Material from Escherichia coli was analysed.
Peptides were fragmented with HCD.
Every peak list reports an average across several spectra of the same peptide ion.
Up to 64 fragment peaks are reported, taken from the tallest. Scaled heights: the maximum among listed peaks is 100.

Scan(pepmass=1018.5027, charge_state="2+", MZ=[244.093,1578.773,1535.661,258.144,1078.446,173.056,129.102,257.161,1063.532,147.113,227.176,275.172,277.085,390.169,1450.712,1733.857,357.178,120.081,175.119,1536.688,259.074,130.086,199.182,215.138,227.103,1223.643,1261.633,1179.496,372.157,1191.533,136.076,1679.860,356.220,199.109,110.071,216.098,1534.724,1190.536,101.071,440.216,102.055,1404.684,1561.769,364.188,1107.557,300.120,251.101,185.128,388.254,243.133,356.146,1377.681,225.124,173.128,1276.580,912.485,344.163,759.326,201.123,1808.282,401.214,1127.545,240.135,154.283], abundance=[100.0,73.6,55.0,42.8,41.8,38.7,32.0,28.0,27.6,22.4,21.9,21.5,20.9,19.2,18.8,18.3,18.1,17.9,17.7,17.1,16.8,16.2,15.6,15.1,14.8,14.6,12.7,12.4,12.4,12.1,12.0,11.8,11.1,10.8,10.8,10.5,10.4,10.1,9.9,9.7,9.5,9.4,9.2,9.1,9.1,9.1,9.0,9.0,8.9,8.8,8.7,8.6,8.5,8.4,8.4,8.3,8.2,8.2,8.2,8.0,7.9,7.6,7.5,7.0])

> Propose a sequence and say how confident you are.
DGALTPEEVQQVMDLLQK, carrying a sodium ion in place of a proton (+21.982 Da) at an undetermined site
How sure: 0.99
Alternatives: none

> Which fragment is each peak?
[(101.071, "imm. Q"), (102.055, "imm. E"), (129.102, "y1-H2O"), (130.086, "y1-NH3"), (147.113, "y1"), (173.056, "b2"), (185.128, "int. AL"), (199.109, "int. TP"), (199.182, "int. LL-CO"), (215.138, "int. LT"), (216.098, "a3"), (227.103, "int. PE"), (227.176, "int. LL"), (244.093, "b3"), (251.101, "int. D[Cation:Na]L"), (257.161, "y2-H2O"), (258.144, "y2-NH3"), (275.172, "y2"), (356.146, "int. PEE"), (357.178, "b4"), (364.188, "int. D[Cation:Na]LL"), (388.254, "y3"), (440.216, "b5-H2O"), (1107.557, "y9-NH3"), (1223.643, "y10"), (1535.661, "b14"), (1536.688, "b14 13C"), (1561.769, "y13-NH3"), (1578.773, "y13")]

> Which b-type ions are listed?
b2, b3, b4 and b14.

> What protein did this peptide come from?
Uncharacterized protein YtfJ (ytfJ, P39187), residues 164 to 181.